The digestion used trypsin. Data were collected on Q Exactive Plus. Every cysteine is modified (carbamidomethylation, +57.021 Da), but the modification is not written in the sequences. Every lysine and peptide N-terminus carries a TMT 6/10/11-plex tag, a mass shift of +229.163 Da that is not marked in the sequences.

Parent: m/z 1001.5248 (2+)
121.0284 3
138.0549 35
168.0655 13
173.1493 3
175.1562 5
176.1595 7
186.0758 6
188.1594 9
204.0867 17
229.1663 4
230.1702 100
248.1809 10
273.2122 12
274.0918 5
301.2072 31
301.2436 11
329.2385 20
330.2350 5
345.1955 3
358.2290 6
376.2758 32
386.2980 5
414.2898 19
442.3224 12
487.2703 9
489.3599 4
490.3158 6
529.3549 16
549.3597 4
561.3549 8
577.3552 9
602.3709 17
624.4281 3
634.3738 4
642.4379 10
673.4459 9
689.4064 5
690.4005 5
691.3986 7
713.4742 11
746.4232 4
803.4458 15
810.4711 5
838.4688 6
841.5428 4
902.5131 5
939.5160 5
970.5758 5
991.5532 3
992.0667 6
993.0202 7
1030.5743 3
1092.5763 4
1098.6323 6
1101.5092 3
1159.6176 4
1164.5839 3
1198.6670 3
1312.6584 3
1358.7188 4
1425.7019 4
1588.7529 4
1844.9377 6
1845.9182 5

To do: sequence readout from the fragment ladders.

Neutral mass 2001.035 Da (precursor m/z 1001.5248, 2+).

y ladder, starting at 19.018 for water plus a proton, read from the C-terminus:
y1 376.2758: +357.2580 = K(+229.16)
y2 490.3158: +114.0400 = N
y3 561.3549: +71.0391 = A
y4 690.4005: +129.0456 = E
y 1164.5839: +474.1834 = an unassigned stretch
y 1425.7019: +261.1180 = a gap (could be F + N, in either order)
y 1588.7529: +163.0510 = Y
Remaining mass between the last y ion and MH+: 413.29 = a gap (could be A + L/I, after taking off the terminal +229.16, in either order)

b series, reading in from the N-terminus, initial value a proton (1.007):
b1 301.2072: +300.1999 = A with the terminal +229.16
b2 414.2898: +113.0826 = L/I
b3 577.3552: +163.0654 = Y
b4 634.3738: +57.0186 = G
b5 691.3986: +57.0248 = G
b6 838.4688: +147.0702 = F
b7 939.5160: +101.0472 = T
b 1312.6584: +373.1424 = an unassigned stretch

Together the steps give ALYGGFT[373.1424]EANK, with each open stretch written as its mass. Leu and Ile weigh the same, so both are written L.

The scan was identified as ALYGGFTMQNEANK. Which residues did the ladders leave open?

- MQN: calculated 373.142, observed 373.1424
Whole peptide: calculated 2001.040 Da, measured 2001.035.

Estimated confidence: 99%
Peaks accounted for: whole tag 230.1702, a1 273.2122, b1 301.2072, y1 376.2758, a2 386.2980, b2 414.2898, y2 490.3158, a3 549.3597, y3 561.3549, b3 577.3552, b4 634.3738, y4 690.4005, b5 691.3986, a6 810.4711, b6 838.4688, b7 939.5160, p-NH3(2+) 993.0202, y8 1164.5839, b10 1312.6584, y11 1425.7019, y12 1588.7529